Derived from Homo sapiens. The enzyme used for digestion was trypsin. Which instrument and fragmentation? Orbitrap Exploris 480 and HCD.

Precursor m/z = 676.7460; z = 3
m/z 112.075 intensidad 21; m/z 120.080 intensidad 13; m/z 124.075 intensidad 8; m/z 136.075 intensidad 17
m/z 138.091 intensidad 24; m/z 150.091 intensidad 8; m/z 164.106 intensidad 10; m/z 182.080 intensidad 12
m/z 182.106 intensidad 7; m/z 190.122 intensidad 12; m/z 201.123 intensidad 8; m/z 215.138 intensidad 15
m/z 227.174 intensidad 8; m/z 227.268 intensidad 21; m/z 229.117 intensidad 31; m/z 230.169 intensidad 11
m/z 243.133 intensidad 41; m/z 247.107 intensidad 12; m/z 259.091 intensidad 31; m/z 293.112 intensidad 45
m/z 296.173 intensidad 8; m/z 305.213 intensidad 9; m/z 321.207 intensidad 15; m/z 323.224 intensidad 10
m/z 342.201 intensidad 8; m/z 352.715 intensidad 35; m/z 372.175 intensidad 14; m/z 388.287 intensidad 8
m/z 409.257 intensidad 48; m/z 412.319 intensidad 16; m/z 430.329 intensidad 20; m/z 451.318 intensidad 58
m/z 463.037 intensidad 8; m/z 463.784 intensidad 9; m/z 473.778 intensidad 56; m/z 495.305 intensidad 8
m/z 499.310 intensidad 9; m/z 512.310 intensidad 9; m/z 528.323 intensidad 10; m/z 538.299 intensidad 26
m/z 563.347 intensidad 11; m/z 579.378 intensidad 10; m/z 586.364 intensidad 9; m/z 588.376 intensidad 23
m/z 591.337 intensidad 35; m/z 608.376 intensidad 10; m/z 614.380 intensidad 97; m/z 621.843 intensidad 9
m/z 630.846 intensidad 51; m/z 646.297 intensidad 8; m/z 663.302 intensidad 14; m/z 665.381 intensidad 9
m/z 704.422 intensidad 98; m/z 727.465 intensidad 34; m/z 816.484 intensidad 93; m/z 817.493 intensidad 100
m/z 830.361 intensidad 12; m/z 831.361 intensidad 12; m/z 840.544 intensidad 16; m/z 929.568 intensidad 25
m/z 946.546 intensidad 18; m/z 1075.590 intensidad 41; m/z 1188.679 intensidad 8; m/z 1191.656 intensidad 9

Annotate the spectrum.
Imm-Y (136.075) | tag ion (305.213) | int(IEE) (372.175) | y1 (451.318) | a3 (563.347) | b3 (591.337) | y2 (614.380) | b4 (704.422) | y3 (727.465) | y4 (840.544) | b6 (946.546) | b7 (1075.590) | b8 (1188.679)

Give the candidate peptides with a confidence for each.
[TMTpro]-SQALIEELLLYK[TMTpro], 0.99

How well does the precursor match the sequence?
theoretical_mz=676.7461; error=-0.1 ppm.

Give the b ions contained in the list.
b3, b4, b6, b7 and b8.

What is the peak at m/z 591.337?
For m/z 591.337, the assignment is b3: the first 3 residues (SQA), charge 1+.